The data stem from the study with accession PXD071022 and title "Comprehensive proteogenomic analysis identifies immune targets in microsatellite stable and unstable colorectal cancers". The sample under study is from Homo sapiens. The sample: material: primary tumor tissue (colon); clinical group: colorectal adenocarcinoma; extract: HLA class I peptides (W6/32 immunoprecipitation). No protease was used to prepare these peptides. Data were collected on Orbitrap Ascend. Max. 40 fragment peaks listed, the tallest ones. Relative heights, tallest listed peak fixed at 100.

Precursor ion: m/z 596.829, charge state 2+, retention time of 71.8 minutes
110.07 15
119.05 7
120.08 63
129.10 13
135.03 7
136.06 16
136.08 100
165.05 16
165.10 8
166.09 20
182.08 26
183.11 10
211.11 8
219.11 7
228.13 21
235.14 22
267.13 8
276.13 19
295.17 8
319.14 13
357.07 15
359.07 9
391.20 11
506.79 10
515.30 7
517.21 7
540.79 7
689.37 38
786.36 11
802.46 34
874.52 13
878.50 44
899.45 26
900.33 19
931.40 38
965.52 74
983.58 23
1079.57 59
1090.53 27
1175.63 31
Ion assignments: imm H 110.07 | imm Y 136.08 | y1 182.08 | b2-NH3 211.11 | b2 228.13 | y2 319.14 | b3 391.20 | y5 689.37 | y6 802.46 | b7 874.52 | y7 965.52 | y8 1079.57
Interpretation: INYLTRIHY
Posterior probability: 0.99
PTMs: none; Matched intensity: 45%; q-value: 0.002; From protein: Isopentenyl-diphosphate Delta-isomerase 1 (IDI1, Q13907); Residues: 128-136; Measured neutral mass: 1191.643 Da